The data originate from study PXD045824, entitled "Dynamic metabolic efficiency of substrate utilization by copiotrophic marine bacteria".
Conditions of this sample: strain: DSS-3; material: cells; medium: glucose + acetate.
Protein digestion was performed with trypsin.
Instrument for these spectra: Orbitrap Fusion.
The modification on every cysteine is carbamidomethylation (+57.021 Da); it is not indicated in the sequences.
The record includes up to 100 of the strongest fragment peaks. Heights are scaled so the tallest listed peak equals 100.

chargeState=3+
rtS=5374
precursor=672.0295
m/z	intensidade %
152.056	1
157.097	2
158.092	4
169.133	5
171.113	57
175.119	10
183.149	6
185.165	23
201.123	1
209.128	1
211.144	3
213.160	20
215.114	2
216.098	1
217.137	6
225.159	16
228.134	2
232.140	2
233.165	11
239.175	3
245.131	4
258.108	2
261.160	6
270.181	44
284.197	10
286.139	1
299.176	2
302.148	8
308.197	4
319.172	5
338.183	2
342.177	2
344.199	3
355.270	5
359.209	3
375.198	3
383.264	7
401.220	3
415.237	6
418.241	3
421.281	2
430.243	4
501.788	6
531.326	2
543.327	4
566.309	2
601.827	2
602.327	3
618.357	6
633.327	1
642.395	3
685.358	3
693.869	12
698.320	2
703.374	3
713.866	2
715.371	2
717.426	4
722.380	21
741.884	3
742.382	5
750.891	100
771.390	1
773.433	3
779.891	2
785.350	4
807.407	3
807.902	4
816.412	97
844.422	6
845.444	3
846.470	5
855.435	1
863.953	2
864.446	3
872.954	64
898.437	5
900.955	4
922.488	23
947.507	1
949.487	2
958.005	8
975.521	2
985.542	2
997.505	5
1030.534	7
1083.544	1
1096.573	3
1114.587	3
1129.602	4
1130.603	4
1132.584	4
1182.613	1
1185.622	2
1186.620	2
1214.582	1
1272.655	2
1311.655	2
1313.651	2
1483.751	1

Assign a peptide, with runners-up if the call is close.
VAVLMGGPSAEREVSLVSGR (near certain)

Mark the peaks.
158.09 y(1)-17; 171.11 b(2); 175.12 y(1); 185.17 internal VL-28; 201.12 internal SL; 213.16 internal VL; 215.11 y(2)-17; 217.14 internal LM-28; 232.14 y(2); 245.13 internal LM; 270.18 b(3); 284.20 internal AVL; 302.15 y(3)-17; 319.17 y(3); 344.20 internal VLM; 355.27 a(4); 383.26 b(4); 401.22 internal VLMG; 415.24 internal AVLM; 418.24 y(4); 501.79 y(9)^2; 531.33 y(5); 566.31 y(10)^2; 601.83 y(11)^2; 602.33 y(11)^2 M+1; 618.36 y(6); 685.36 y(13)-17^2; 693.87 y(13)^2; 713.87 y(14)-17^2; 717.43 y(7); 722.38 y(14)^2; 741.88 y(15)-18^2; 742.38 b(15)^2; 750.89 y(15)^2; 807.41 y(16)-18^2; 807.90 y(16)-17^2; 816.41 y(16)^2; 846.47 y(8); 863.95 y(17)-18^2; 864.45 y(17)-17^2; 872.95 y(17)^2; 922.49 y(18)^2; 949.49 y(19)-17^2; 958.01 y(19)^2; 985.54 y(9)-17; 1114.59 y(10)-17; 1185.62 y(11)-17; 1186.62 y(11)-17 M+1; 1272.66 y(12)-17; 1483.75 b(15)